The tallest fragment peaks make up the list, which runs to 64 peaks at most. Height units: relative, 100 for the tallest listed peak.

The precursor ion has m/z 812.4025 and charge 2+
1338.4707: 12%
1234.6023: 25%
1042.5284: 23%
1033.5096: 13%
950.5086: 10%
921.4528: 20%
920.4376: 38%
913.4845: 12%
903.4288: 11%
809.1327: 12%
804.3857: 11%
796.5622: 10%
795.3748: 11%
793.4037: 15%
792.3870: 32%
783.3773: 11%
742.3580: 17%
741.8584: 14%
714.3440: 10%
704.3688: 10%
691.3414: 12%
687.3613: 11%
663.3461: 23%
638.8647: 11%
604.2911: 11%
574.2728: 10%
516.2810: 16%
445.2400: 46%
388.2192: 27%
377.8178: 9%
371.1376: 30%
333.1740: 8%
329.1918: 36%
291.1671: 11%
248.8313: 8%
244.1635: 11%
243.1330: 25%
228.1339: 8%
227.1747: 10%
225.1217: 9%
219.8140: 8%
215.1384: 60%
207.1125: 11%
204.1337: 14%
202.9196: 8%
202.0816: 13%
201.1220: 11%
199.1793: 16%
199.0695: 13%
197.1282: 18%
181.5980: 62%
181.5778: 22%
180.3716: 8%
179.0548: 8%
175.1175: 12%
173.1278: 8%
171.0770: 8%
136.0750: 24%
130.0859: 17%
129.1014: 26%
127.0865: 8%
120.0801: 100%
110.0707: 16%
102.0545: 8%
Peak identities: y2 +GK at 204.1337; y3 +S at 291.1671; y4 +P at 388.2192; y5 +G at 445.2400; y6 +A at 516.2810; y7 +F at 663.3461; y8 +E at 792.3870; y9 +Q at 920.4376; y12 +SNL at 1234.6023; y13++ +F at 691.3414; b2 +EL at 243.1330; b6 at 704.3688; y1-H2O at 129.1014; y1-NH3 at 130.0859; y9-NH3 at 903.4288; b2-H2O at 225.1217; a1 at 102.0545; a2 at 215.1384; SN internal at 202.0816; NL internal at 228.1339; immonium F at 120.0801
Proposed peptide: ELFSNLQEFAGPSGK, high
Elemental formula: C73H110N18O24
Precursor error: -2.2 ppm
Matched intensity: 46%
Backbone bonds with an ion: 10 of 14
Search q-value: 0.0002
Protein match: Thiol S-methyltransferase TMT1A (TMT1A, Q9H8H3)
Organism: Homo sapiens

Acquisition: Organism of origin: Homo sapiens. The sample: material: sural nerve tissue, fresh frozen; extract: RIPA buffer then 8 M urea, Bullet Blender; dose: 4700 µg tissue. Digestion enzyme: trypsin. Instrument: Orbitrap Eclipse; fragmentation: HCD.